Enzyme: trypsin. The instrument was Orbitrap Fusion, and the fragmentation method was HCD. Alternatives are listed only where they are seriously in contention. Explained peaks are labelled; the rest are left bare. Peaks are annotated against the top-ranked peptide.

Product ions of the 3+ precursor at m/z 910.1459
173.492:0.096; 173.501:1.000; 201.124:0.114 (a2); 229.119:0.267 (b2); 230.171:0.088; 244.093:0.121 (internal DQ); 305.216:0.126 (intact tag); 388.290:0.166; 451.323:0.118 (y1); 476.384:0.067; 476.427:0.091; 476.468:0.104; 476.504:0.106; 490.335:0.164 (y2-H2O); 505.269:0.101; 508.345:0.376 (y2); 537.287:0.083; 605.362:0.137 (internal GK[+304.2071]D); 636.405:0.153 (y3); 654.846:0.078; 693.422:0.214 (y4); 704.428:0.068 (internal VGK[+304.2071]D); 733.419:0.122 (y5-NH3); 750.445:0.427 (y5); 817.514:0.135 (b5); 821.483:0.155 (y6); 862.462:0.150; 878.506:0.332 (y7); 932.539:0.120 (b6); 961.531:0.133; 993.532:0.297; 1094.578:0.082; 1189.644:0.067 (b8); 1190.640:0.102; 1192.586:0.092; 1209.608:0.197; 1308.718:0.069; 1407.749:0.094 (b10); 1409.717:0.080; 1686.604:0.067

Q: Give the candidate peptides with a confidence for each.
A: VEVGK[+304.2071]DQEFAIDTNGAGGQGK[+304.2071] (90%)

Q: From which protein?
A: Filamin-B (Flnb, Q80X90), residues 956 to 976.

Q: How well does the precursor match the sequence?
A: That is an error of -6.1 ppm, since the calculated m/z is 910.1514.